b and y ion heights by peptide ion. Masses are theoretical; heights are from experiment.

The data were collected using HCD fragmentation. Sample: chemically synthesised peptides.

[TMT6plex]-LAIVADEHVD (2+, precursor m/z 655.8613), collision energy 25
233.113 Th, 1.0 "y2+"
343.254 Th, 2.0 "b1+"
370.172 Th, 9.0 "y3+"
414.291 Th, 2.0 "b2+"
499.215 Th, 12.0 "y4+"
527.375 Th, 3.0 "b3+"
539.808 Th, 100.0 "b8++"
589.343 Th, 77.0 "b9++"
614.242 Th, 1.0 "y5+"
626.444 Th, 4.0 "b4+"
685.279 Th, 2.0 "y6+"
697.481 Th, 3.0 "b5+"
812.508 Th, 21.0 "b6+"
941.551 Th, 22.0 "b7+"
968.468 Th, 2.0 "y9+"

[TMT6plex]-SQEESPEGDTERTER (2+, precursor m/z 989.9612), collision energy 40
175.119 Th, 60.0 "y1+"
304.162 Th, 14.0 "y2+"
317.202 Th, 53.0 "b1+"
405.209 Th, 42.0 "y3+"
445.261 Th, 46.0 "b2+"
561.310 Th, 20.0 "y4+"
574.303 Th, 68.0 "b3+"
703.346 Th, 100.0 "b4+"
787.860 Th, 9.0 "b12++"
790.378 Th, 81.0 "b5+"
791.401 Th, 48.0 "y6+"
902.905 Th, 29.0 "b14++"
963.449 Th, 10.0 "y8+"
1016.473 Th, 31.0 "b7+"
1073.495 Th, 10.0 "b8+"
1188.522 Th, 56.0 "b9+"

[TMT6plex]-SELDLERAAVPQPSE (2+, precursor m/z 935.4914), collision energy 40
148.060 Th, 5.0 "y1+"
235.092 Th, 46.0 "y2+"
317.202 Th, 21.0 "b1+"
332.145 Th, 100.0 "y3+"
446.245 Th, 35.0 "b2+"
460.204 Th, 2.0 "y4+"
536.795 Th, 19.0 "b7++"
557.257 Th, 8.0 "y5+"
559.329 Th, 12.0 "b3+"
572.314 Th, 10.0 "b8++"
598.817 Th, 1.0 "y11++"
607.833 Th, 22.0 "b9++"
656.331 Th, 5.0 "y12++"
657.367 Th, 11.0 "b10++"
674.356 Th, 58.0 "b4+"
705.893 Th, 6.0 "b11++"
769.922 Th, 10.0 "b12++"
787.440 Th, 16.0 "b5+"
916.482 Th, 12.0 "b6+"
954.500 Th, 6.0 "y9+"
1072.584 Th, 3.0 "b7+"
1143.621 Th, 2.0 "b8+"
1196.627 Th, 13.0 "y11+"
1214.658 Th, 4.0 "b9+"
1311.654 Th, 2.0 "y12+"
1313.726 Th, 3.0 "b10+"
1424.738 Th, 1.0 "y13+"

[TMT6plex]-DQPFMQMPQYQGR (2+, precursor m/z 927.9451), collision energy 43
175.119 Th, 13.0 "y1+"
232.140 Th, 8.0 "y2+"
345.197 Th, 100.0 "b1+"
360.199 Th, 5.0 "y3+"
473.256 Th, 44.0 "b2+"
523.262 Th, 6.0 "y4+"
570.308 Th, 11.0 "b3+"
651.321 Th, 2.0 "y5+"
717.377 Th, 24.0 "b4+"
748.374 Th, 21.0 "y6+"
848.417 Th, 14.0 "b5+"
879.414 Th, 6.0 "y7+"
976.476 Th, 17.0 "b6+"
1007.473 Th, 4.0 "y8+"
1107.516 Th, 4.0 "b7+"
1138.513 Th, 4.0 "y9+"
1285.582 Th, 3.0 "y10+"
1382.634 Th, 8.0 "y11+"
1510.693 Th, 5.0 "y12+"

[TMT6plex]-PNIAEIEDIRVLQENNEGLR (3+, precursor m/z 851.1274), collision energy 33
175.119 Th, 7.0 "y1+"
345.224 Th, 7.0 "y3+"
441.266 Th, 2.0 "b2+"
554.350 Th, 3.0 "b3+"
625.387 Th, 3.0 "b4+"
664.357 Th, 1.0 "y11++"
690.888 Th, 3.0 "b10++"
702.353 Th, 3.0 "y6+"
720.900 Th, 100.0 "y12++"
754.430 Th, 6.0 "b5+"
778.413 Th, 4.0 "y13++"
796.964 Th, 1.0 "b12++"
831.396 Th, 2.0 "y7+"
860.993 Th, 1.0 "b13++"
867.514 Th, 2.0 "b6+"
899.476 Th, 3.0 "y15++"
925.515 Th, 2.0 "b14++"
959.454 Th, 2.0 "y8+"
996.556 Th, 2.0 "b7+"
999.516 Th, 2.0 "y17++"
1039.558 Th, 1.0 "b16++"
1072.538 Th, 2.0 "y9+"
1104.079 Th, 3.0 "b17++"
1111.583 Th, 18.0 "b8+"
1132.590 Th, 1.0 "b18++"
1171.607 Th, 1.0 "y10+"
1189.132 Th, 2.0 "b19++"

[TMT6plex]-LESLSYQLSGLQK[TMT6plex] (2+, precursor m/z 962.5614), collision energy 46
343.254 Th, 65.0 "b1+"
376.276 Th, 45.0 "y1+"
472.297 Th, 100.0 "b2+"
504.334 Th, 23.0 "y2+"
559.329 Th, 88.0 "b3+"
617.418 Th, 7.0 "y3+"
672.413 Th, 39.0 "b4+"
674.440 Th, 12.0 "y4+"
759.445 Th, 48.0 "b5+"
761.472 Th, 14.0 "y5+"
874.556 Th, 4.0 "y6+"
922.508 Th, 10.0 "b6+"
1002.615 Th, 1.0 "y7+"
1050.567 Th, 13.0 "b7+"
1163.651 Th, 2.0 "b8+"

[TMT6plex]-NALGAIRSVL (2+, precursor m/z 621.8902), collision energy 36
132.102 Th, 4.0 "y1+"
231.170 Th, 17.0 "y2+"
344.213 Th, 52.0 "b1+"
415.250 Th, 52.0 "b2+"
463.293 Th, 94.0 "b7++"
474.303 Th, 12.0 "y4+"
506.809 Th, 41.0 "b8++"
528.334 Th, 40.0 "b3+"
556.343 Th, 45.0 "b9++"
585.356 Th, 39.0 "b4+"
587.388 Th, 8.0 "y5+"
656.393 Th, 100.0 "b5+"
658.425 Th, 6.0 "y6+"
715.446 Th, 40.0 "y7+"
769.477 Th, 35.0 "b6+"
828.530 Th, 34.0 "y8+"
899.567 Th, 43.0 "y9+"

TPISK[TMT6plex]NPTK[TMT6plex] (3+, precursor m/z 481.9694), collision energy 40
199.108 Th, 27.0 "b2+"
287.692 Th, 13.0 "y3++"
312.192 Th, 6.0 "b3+"
376.276 Th, 59.0 "y1+"
378.744 Th, 2.0 "b5++"
399.224 Th, 2.0 "b4+"
477.323 Th, 47.0 "y2+"
523.342 Th, 18.0 "y5++"
566.858 Th, 59.0 "y6++"
574.376 Th, 100.0 "y3+"
623.400 Th, 21.0 "y7++"
671.927 Th, 3.0 "y8++"
688.419 Th, 18.0 "y4+"
870.525 Th, 3.0 "b6+"

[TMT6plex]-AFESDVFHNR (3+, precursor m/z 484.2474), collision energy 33
175.119 Th, 14.0 "y1+"
213.614 Th, 26.0 "y3++"
287.148 Th, 20.0 "y4++"
289.162 Th, 20.0 "y2+"
301.207 Th, 11.0 "b1+"
336.682 Th, 7.0 "y5++"
394.196 Th, 2.0 "y6++"
426.221 Th, 57.0 "y3+"
437.712 Th, 4.0 "y7++"
448.276 Th, 31.0 "b2+"
573.289 Th, 62.0 "y4+"
577.318 Th, 28.0 "b3+"
664.350 Th, 11.0 "b4+"
672.358 Th, 14.0 "y5+"
779.377 Th, 100.0 "b5+"
787.385 Th, 6.0 "y6+"
874.417 Th, 5.0 "y7+"
878.446 Th, 17.0 "b6+"
1025.514 Th, 5.0 "b7+"

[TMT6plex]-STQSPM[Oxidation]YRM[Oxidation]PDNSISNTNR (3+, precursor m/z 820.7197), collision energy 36
175.119 Th, 38.0 "y1+"
289.162 Th, 7.0 "y2+"
317.202 Th, 13.0 "b1+"
390.210 Th, 4.0 "y3+"
418.250 Th, 12.0 "b2+"
504.252 Th, 7.0 "y4+"
546.308 Th, 25.0 "b3+"
559.265 Th, 11.0 "y10++"
591.284 Th, 13.0 "y5+"
598.800 Th, 10.0 "b8++"
633.341 Th, 51.0 "b4+"
704.369 Th, 11.0 "y6+"
791.401 Th, 14.0 "y7+"
877.429 Th, 9.0 "b6+"
905.444 Th, 100.0 "y8+"
1020.470 Th, 8.0 "y9+"
1040.492 Th, 15.0 "b7+"
1117.523 Th, 59.0 "y10+"
1264.559 Th, 5.0 "y11+"

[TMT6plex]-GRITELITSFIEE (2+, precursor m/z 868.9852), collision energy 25
600.861 Th, 11.1 "b9++"
674.395 Th, 44.4 "b10++"
730.937 Th, 88.9 "b11++"
795.459 Th, 100.0 "b12++"